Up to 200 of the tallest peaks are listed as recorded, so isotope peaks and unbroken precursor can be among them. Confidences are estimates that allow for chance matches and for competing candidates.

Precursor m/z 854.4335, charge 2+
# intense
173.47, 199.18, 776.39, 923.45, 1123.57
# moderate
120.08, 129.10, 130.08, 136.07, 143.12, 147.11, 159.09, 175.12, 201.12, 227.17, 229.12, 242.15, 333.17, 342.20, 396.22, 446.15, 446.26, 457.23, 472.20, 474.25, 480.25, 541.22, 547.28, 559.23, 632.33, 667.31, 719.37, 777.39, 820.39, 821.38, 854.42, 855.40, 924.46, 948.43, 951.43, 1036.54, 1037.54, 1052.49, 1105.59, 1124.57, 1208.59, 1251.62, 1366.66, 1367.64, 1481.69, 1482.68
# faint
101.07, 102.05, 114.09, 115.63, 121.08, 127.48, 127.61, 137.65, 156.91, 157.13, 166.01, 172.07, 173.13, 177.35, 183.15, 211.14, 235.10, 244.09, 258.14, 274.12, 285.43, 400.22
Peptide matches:
1. LLDDQSLFGSWLGEK (99%)
Modified residues: none; Monoisotopic mass: 1706.8516 Da; Precursor error: +0.5 ppm; Intensity explained: 59%; Backbone bonds with an ion: 12 of 14; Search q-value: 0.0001
Fragment matches: 101.07: Imm-Q, 102.05: Imm-E, 120.08: Imm-F, 129.10: y1-H2O, 130.08: y1-NH3, 147.11: y1, 159.09: Imm-W, 173.13: internal SL-CO, 199.18: a2, 201.12: internal SL, 227.17: b2, 229.12: internal LD, 244.09: internal DQ, 258.14: y2-H2O, 274.12: internal SW, 333.17: y3, 342.20: b3, 446.15: internal DDQS, 446.26: y4, 457.23: b4, 472.20: internal LDDQ, 632.33: y5, 719.37: y6, 776.39: y7, 777.39: y7+i, 854.42: prec(2+), 923.45: y8, 924.46: y8+i, 1036.54: y9, 1037.54: y9+i, 1123.57: y10, 1124.57: y10+i, 1251.62: y11, 1366.66: y12, 1481.69: y13, 1482.68: y13+i

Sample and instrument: The sample derives from Labeo rohita. Recorded for this sample: material: intestine tissue; treatment: vehicle (PBS injection); time: 48 hours post infection. Cleaved with trypsin. Spectra were acquired by HCD fragmentation; the instrument was Orbitrap Fusion.